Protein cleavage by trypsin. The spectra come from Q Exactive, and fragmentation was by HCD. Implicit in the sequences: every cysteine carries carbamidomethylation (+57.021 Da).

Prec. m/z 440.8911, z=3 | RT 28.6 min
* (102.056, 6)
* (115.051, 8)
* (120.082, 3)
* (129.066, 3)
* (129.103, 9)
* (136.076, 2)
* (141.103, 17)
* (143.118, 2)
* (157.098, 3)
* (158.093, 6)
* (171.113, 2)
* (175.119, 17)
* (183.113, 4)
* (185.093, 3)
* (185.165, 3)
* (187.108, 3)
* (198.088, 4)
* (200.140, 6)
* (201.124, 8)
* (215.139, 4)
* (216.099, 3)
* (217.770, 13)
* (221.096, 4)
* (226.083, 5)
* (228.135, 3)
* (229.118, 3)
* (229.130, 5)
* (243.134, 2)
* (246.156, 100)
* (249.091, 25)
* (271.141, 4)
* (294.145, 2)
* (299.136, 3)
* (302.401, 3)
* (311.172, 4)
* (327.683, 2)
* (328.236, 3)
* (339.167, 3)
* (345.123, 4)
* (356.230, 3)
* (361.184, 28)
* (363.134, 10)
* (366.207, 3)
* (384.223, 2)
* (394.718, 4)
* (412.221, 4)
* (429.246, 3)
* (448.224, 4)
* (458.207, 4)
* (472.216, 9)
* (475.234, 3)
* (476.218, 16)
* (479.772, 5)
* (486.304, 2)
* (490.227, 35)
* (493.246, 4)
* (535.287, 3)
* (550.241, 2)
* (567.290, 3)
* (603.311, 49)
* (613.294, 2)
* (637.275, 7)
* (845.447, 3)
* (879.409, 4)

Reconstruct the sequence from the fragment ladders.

Precursor record: m/z 440.8911 | charge 3+ | neutral mass 1319.651 Da.

Start at 19.018 (water plus a proton) and follow the y series from the C-terminus:
y1 175.119: +156.101 = R
y2 246.156: +71.037 = A
y3 361.184: +115.028 = D
y4 490.227: +129.043 = E
y5 603.311: +113.084 = L/I
y ion 845.447: +242.136 = a gap, perhaps E + L/I, or K + N
Interval from the last y ion to the full peptide (MH+): 475.21 = a gap, not read here

From the N-terminus, the b series, with one proton (1.007) as its origin:
b2 249.091: +248.084 = a gap, perhaps M(+15.99) + T
b3 363.134: +114.043 = N
b4 476.218: +113.084 = L/I

Sequence with mass gaps: <gap 248.084>NL<gap 242.136>LEDAR. L is written for L/I.

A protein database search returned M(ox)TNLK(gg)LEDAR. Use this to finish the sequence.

248.084 = M(ox)T (calculated 248.083)
242.136 = K(gg) (calculated 242.138)
Peptide mass: 1319.650 Da (calculated).

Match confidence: confident, 99%
Peak labels:
246.156 y(2)
603.311 y(5)
490.227 y(4)
361.184 y(3)
249.091 b(2)
175.119 y(1)
476.218 b(4)
363.134 b(3)
472.216 y(4)-H2O
158.093 y(1)-NH3
200.140 internal-NL-CO
102.056 imm E
229.130 y(2)-NH3
479.772 y(7)^2
198.088 internal-TN-H2O
221.096 a(2)
412.221 b(4)-CH4SO
345.123 b(3)-H2O
215.139 internal-LE-CO
458.207 b(4)-H2O
448.224 a(4)
216.099 internal-TN
228.135 internal-NL
845.447 y(6)
299.136 b(3)-CH4SO
328.236 internal-LK(gg)-CO
185.093 b(2)-CH4SO
356.230 internal-LK(gg)
243.134 internal-LE